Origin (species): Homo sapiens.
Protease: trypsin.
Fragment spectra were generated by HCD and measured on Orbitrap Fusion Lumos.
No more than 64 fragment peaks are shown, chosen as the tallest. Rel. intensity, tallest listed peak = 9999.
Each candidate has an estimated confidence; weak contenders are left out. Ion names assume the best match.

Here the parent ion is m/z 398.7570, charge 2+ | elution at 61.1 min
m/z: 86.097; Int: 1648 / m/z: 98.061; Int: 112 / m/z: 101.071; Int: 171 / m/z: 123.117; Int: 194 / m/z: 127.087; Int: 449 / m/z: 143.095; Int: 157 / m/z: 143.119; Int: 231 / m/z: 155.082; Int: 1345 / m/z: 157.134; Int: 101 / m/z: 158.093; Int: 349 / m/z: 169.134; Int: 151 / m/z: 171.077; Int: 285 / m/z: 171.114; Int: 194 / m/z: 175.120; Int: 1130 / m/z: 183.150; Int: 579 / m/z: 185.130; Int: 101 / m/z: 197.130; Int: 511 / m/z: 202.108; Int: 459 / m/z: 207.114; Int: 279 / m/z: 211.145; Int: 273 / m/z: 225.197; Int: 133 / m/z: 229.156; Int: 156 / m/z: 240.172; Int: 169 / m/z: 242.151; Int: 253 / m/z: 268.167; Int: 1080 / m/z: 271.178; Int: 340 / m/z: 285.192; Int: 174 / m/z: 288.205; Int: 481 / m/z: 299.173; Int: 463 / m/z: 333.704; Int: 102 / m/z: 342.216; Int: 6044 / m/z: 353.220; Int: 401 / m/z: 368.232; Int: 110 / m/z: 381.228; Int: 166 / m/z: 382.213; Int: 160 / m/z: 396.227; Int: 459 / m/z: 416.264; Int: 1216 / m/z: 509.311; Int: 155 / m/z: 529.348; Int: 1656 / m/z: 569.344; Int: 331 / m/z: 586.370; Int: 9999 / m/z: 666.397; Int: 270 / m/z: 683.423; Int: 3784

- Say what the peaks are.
  175.120  y1 +R
288.205  y2 +L
416.264  y3 +Q
529.348  y4 +L
586.370  y5 +G
683.423  y6 +P
342.216  y6^2
211.145  b2 +LP
268.167  b3 +G
509.311  b5 +LQ
158.093  y1-NH3
271.178  y2-NH3
569.344  y5-NH3
666.397  y6-NH3
333.704  y6-NH3^2
183.150  a2
240.172  a3
127.087  internal PG-CO
143.119  internal GL-CO
155.082  internal PG
171.114  internal GL
242.151  internal LQ
299.173  internal GLQ
396.227  internal PGLQ
86.097  imm L/I
101.071  imm Q

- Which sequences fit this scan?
  LPGLQLR - 0.99

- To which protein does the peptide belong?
  Galactose-3-O-sulfotransferase 4 (GAL3ST4, Q96RP7), residues 43 to 49.

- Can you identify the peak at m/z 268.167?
  That's b3 at m/z 268.167, in other words the first 3 residues (LPG), charge 1+.

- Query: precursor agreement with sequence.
  The m/z calculates to 398.7556, so the error is +3.5 ppm.